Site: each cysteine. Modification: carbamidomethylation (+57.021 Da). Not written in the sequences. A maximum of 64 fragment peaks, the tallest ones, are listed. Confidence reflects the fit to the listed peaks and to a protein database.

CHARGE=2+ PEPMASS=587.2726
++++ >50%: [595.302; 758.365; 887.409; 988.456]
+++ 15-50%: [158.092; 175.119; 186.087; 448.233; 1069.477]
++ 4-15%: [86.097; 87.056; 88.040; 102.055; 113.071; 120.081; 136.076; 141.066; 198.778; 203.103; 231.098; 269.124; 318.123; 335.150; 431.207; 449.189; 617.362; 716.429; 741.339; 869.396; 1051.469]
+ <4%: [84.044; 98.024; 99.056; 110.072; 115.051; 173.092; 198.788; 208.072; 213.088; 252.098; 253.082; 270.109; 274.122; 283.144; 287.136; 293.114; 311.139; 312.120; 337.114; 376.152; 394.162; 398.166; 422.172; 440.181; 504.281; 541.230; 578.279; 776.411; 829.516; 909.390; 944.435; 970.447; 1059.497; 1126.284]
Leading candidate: NATEYFLCR 0.99
Formula: C51H76N14O16S
Calculated mass: 1172.5284 Da
Precursor error: +1.9 ppm
Precursor neutral mass: 1172.531 Da
Ion assignments:
175.119: y1 +R
335.150: y2 +C
448.233: y3 +L
595.302: y4 +F
758.365: y5 +Y
887.409: y6 +E
988.456: y7 +T
1059.497: y8 +A
186.087: b2 +NA
287.136: b3 +T
318.123: y2-NH3
431.207: y3-NH3
578.279: y4-NH3
741.339: y5-NH3
869.396: y6-H2O
970.447: y7-H2O
269.124: b3-H2O
270.109: b3-NH3
398.166: b4-H2O
87.056: a1
158.092: a2
173.092: internal-AT
203.103: internal-TE-CO
213.088: internal-TE-H2O
231.098: internal-TE
274.122: internal-LC
283.144: internal-YF-CO
293.114: internal-EY
311.139: internal-YF
376.152: internal-TEY-H2O
394.162: internal-TEY
422.172: internal-EYF-H2O
440.181: internal-EYF
541.230: internal-TEYF
84.044: imm(E-H2O)
86.097: imm(L/I)
102.055: imm(E)
120.081: imm(F)
136.076: imm(Y)

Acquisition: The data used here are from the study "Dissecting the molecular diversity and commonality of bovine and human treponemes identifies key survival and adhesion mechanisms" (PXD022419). Sample conditions: organism: Treponema phagedenis; material: cell pellet. Proteolysis: trypsin. MS used: Q Exactive.